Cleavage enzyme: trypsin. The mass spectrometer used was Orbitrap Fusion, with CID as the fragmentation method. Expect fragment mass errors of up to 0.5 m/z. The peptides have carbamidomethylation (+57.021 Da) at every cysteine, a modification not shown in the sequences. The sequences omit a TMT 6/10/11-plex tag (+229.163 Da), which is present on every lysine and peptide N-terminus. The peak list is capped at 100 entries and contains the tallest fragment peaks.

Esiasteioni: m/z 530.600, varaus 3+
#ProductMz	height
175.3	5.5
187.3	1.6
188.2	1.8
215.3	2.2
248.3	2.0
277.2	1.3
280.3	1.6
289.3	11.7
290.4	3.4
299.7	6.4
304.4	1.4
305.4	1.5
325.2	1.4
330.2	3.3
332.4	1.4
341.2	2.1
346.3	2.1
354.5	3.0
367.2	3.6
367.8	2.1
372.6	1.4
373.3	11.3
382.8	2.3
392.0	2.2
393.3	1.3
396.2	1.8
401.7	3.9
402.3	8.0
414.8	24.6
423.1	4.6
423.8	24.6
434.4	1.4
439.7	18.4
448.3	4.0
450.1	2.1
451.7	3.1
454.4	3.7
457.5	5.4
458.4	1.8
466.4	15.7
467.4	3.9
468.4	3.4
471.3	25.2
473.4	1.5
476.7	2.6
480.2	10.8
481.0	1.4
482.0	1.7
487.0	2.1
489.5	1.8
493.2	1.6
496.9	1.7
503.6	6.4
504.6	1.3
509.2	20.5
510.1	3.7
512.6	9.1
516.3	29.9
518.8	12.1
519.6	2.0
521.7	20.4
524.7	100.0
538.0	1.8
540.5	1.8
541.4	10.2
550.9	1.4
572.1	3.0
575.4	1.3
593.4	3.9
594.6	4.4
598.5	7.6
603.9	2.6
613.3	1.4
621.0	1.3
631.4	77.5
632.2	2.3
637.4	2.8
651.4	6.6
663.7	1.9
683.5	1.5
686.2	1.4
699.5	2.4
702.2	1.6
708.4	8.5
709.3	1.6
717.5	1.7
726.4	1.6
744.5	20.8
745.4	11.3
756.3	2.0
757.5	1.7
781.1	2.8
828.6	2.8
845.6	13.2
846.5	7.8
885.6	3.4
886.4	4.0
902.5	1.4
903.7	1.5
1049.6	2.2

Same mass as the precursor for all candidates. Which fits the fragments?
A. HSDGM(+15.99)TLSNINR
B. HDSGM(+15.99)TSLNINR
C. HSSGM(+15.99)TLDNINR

HSSGM(+15.99)TLDNINR, choice C.

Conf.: 99%
Labelled peaks: {"y1 +R": 175.3, "y2 +N": 289.3, "y3 +I": 402.3, "y4 +N": 516.3, "y5 +D": 631.4, "y6 +L": 744.5, "y7 +T": 845.6, "y9 +GM(+15.99)": 1049.6, "b2 +HS": 454.4, "b3 +S": 541.4, "b4 +G": 598.5, "b7²⁺ +M(+15.99)TL": 480.2, "b10²⁺ +DNI": 651.4, "b11²⁺ +N": 708.4, "b7-H2O²⁺": 471.3, "p-H2O³⁺": 524.7}